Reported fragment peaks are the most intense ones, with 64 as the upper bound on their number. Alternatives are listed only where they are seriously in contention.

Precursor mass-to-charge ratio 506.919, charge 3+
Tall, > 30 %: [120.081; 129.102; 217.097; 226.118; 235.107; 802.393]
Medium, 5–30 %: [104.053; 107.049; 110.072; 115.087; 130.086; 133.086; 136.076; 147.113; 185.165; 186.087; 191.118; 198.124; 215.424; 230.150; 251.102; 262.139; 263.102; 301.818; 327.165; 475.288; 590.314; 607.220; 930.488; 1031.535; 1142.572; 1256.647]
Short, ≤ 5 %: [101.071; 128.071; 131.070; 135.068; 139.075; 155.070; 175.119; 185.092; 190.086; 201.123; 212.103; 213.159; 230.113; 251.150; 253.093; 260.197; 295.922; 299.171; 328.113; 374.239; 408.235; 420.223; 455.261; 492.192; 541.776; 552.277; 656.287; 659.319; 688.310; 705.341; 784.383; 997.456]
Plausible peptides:
1. FDPQTKPDDTNLK	0.99
Molecular formula: C66H103N17O24; Monoisotopic mass: 1517.7362 Da; Explained intensity: 65%; Bonds covered: 10 of 12; From protein: Hydroperoxy fatty acid reductase Gpx2 (gpx2, P73824); Protein positions: 134-146; Taxon: Synechocystis sp.; Neutral mass: 1517.735 Da
Peak annotations: immonium Q at 101.071 | immonium F at 120.081 | y1-H2O at 129.102 | y1-NH3 at 130.086 | y1 at 147.113 | internal-PQ-CO at 198.124 | internal-QT-H2O at 212.103 | internal-PQ at 226.118 | internal-QT at 230.113 | internal-TK at 230.150 | a2 at 235.107 | y2 at 260.197 | b2 at 263.102 | internal-PQT at 327.165 | internal-PDD at 328.113 | y3 at 374.239 | internal-PQTK at 455.261 | y4 at 475.288 | y5 at 590.314 | internal-PDDTNL at 656.287 | y6-NH3 at 688.310 | y6 at 705.341 | y7-H2O at 784.383 | y7 at 802.393 | y8 at 930.488 | y9 at 1031.535 | y10-NH3 at 1142.572 | y11 at 1256.647

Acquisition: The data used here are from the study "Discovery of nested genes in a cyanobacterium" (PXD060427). The material is from Synechocystis sp. PCC 6803. Experimental condition: strain: PCC 6803; material: cells; genotype: wild type with plasmid pVZ322S expressing Chr1_116115-3xFLAG; treatment: bait: Chr1_116115-3xFLAG; time: 24 h after rhamnose induction; medium: CD medium (high-density cultivation); extract: anti-FLAG co-immunoprecipitation eluate. Proteins were proteolysed with trypsin. MS/MS acquired on Q Exactive HF. Charge deconvolution was applied to those fragments whose charge was readable.